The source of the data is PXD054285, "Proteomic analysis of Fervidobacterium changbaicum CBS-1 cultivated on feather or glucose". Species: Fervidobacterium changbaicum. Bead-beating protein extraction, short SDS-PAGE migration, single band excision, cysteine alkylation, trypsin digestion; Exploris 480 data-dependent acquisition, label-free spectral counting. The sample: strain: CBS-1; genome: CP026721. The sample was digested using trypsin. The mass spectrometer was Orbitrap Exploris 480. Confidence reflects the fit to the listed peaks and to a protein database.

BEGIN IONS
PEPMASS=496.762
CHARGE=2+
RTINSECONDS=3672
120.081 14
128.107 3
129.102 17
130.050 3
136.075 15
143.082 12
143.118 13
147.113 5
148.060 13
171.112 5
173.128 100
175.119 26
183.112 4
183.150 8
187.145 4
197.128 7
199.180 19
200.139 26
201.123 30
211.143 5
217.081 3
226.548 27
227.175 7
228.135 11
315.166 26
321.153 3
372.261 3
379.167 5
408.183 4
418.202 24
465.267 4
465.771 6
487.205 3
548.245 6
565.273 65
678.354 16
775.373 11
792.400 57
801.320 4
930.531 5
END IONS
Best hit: SINIFGADR (prob. 0.50); SLNIFGADR (prob. 0.50)
I/L variants: identical fragment masses.
Precursor neutral mass: 991.509 Da
Peaks accounted for (top candidate): 120.081 = immonium F, 173.128 = a2, 175.119 = y1, 183.112 = b2-H2O, 200.139 = internal IN-CO, 201.123 = b2, 228.135 = internal IN, 315.166 = b3, 418.202 = y4, 548.245 = y5-NH3, 565.273 = y5, 678.354 = y6, 775.373 = y7-NH3, 792.400 = y7